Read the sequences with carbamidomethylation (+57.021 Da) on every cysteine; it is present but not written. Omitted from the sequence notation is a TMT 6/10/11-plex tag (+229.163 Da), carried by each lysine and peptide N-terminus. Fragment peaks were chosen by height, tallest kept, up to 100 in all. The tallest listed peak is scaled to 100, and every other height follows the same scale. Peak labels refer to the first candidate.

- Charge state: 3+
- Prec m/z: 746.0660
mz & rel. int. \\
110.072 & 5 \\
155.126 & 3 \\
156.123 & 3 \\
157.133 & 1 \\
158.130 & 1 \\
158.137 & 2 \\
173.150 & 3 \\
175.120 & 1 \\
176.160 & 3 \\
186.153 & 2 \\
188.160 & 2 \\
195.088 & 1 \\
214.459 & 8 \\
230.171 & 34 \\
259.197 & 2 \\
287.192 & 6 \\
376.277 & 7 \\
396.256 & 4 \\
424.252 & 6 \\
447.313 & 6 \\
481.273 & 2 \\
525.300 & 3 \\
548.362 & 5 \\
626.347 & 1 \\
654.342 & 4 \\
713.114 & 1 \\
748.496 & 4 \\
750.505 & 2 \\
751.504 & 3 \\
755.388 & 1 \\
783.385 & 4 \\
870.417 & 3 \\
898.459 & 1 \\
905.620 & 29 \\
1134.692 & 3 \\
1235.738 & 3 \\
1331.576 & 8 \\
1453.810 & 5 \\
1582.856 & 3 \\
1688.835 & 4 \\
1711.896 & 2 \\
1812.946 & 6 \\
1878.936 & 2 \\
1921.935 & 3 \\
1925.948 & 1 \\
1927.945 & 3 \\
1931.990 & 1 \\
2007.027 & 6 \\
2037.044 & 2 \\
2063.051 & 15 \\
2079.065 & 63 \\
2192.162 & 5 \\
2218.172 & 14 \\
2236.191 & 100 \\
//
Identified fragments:
mz,ion
376.277,y1
447.313,y2
548.362,y3
905.620,y4
1134.692,y6
1235.738,y7
1453.810,y9
1582.856,y10
1711.896,y11
1812.946,y12
287.192,b1
424.252,b2
525.300,b3
654.342,b4
783.385,b5
870.417,b6
1331.576,b10
1688.835,b11
898.459,y12-NH3 2+
1931.990,y13-H2O
259.197,a1
396.256,a2
626.347,a4
755.388,a5
2236.191,p
110.072,immonium H
230.171,intact tag
Sequence: GHTEESMTNDKTAK (near certain, 99%)
Chemical formula: C85[13C]12H161N22[15N]3O32S
Precursor mass error: -0.5 ppm
Cleavages seen: 12 of 13
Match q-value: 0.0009
Taxon: Homo sapiens
Order not shown by the fragments: N9-D10

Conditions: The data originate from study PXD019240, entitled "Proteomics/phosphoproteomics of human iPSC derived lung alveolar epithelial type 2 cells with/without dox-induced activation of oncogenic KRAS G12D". Sample organism: Homo sapiens. Sample details: strain: iPSC line with NKX2-1 GFP and SFTPC tdTomato reporters; material: iPSC-derived alveolar epithelial type 2 cells; genotype: doxycycline-inducible KRAS G12D in AAVS1; extract: whole proteome; tmt mix: doxycycline vs vehicle. Proteolytic enzyme: trypsin. These spectra were measured on Q Exactive HF-X. The software merged each recognised isotope cluster into one peak at charge 1.